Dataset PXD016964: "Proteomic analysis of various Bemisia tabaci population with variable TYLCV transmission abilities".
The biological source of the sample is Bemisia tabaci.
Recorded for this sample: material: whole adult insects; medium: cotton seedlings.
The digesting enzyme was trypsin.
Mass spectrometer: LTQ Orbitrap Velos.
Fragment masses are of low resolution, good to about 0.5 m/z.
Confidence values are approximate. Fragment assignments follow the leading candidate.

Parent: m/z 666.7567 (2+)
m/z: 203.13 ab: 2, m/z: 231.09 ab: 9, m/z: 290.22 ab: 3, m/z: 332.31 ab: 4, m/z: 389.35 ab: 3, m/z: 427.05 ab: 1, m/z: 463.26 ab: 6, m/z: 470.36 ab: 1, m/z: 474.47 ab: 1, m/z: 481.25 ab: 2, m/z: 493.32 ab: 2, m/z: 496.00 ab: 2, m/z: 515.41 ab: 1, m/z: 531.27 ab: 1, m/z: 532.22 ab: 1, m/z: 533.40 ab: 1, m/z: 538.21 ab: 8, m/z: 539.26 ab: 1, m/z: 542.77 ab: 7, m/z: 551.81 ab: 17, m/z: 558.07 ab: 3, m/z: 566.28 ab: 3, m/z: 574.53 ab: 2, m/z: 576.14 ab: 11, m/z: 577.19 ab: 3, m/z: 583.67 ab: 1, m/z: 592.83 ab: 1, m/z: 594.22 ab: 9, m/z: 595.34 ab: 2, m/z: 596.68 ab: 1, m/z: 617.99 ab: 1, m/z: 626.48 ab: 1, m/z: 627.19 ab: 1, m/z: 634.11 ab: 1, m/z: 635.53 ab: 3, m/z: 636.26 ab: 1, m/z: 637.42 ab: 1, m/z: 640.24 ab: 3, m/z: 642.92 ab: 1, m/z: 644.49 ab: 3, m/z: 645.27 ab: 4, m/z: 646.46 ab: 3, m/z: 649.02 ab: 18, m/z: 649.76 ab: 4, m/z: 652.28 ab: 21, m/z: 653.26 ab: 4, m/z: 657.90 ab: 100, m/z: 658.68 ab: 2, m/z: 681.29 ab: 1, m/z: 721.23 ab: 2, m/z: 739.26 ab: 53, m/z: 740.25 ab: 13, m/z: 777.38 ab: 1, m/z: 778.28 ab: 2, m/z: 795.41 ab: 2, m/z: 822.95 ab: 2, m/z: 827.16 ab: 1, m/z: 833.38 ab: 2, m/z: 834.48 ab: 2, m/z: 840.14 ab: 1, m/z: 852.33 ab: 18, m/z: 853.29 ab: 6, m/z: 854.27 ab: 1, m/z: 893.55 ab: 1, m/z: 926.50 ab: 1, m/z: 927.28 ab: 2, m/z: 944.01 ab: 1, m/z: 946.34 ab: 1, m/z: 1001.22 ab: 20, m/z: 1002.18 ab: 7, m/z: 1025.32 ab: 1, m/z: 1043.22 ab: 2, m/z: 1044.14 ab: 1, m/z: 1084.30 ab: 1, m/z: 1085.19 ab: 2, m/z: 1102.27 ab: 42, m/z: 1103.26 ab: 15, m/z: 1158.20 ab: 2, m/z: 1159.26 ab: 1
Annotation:
y2 +DR	290.22
y3 +V	389.35
y4 +C(mmts)	538.21
y5 +N	652.28
y6 +S	739.26
y7 +L	852.33
y8 +C(mmts)	1001.22
y9 +T	1102.27
y9(2+)	551.81
b2 +TE	231.09
b4 +TC(mmts)	481.25
b5 +L	594.22
b9	1043.22
y9-H2O(2+)	542.77
b4-H2O	463.26
b5-H2O	576.14
b8-NH3	927.28
a2	203.13
a5	566.28
p-H2O(2+)	657.90
y4 iso1	539.26
b5-H2O iso1	577.19
b5 iso1	595.34
y6 iso1	740.25
y7 iso1	853.29
y8 iso1	1002.18
b9 iso1	1044.14
y9 iso1	1103.26
Leading candidate: TETC(mmts)LSNC(mmts)VDR
Estimated confidence: 0.99
Mods: methylthio (MMTS) blocking on C4 and methylthio (MMTS) blocking on C8
Molecular formula: C49H85N15O20S4
Mass error: +0.8 ppm
Taxon: Bemisia tabaci
Precursor neutral mass: 1331.499 Da